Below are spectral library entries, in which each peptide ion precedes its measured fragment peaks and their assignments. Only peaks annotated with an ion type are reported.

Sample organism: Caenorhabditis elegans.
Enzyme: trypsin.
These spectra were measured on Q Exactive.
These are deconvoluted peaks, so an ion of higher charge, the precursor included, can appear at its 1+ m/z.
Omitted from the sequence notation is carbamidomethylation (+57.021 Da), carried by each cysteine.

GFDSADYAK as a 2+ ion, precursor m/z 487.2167
769.334|45.26 "y7"
751.315|4.53 "y7-H2O"
654.311|16.49 "y6"
567.278|4.45 "y5"
496.237|3.73 "y4"
389.130|7.51 "internal DSAD"
381.213|6.93 "y3"
218.150|13.98 "y2"
205.097|16.56 "b2"
201.123|6.70 "y2-NH3"
177.102|100.00 "a2"
147.112|29.13 "y1"
Probability: 99%

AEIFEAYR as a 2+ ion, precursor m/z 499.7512
798.415|56.01 "y6"
685.329|100.00 "y5"
538.264|28.71 "y4"
409.218|31.10 "y3"
392.190|3.17 "y3-NH3"
338.180|5.15 "y2"
314.171|3.91 "b3"
261.160|5.88 "internal IF"
243.135|6.79 "internal EI"
235.109|3.96 "internal AY"
233.164|16.31 "internal IF-CO"
225.122|4.61 "internal EI-H2O"
215.139|17.26 "internal EI-CO"
207.113|6.56 "internal AY-CO"
201.087|59.67 "b2"
175.119|29.86 "y1"
173.092|44.17 "a2"
Probability: 99%

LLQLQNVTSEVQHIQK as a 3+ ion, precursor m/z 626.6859
1069.572|35.11 "y9"
968.516|30.62 "y8"
752.442|5.45 "y6"
525.314|10.39 "y4"
355.234|11.88 "b3"
275.172|8.75 "y2"
227.174|19.73 "b2"
199.180|100.00 "a2"
147.112|31.59 "y1"
Probability: 99%

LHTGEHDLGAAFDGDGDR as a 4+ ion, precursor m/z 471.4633
1031.489|22.37 "b10"
960.454|53.89 "b9"
942.441|29.56 "b9-H2O"
790.349|39.18 "b7"
634.246|14.55 "y6"
616.238|16.50 "y6-H2O"
519.216|41.82 "y5"
507.242|6.23 "b10-H2O++"
462.192|7.19 "y4"
386.676|4.60 "b7-H2O++"
347.167|68.84 "y3"
251.150|40.19 "b2"
175.119|100.00 "y1"
158.092|14.29 "y1-NH3"
Probability: 99%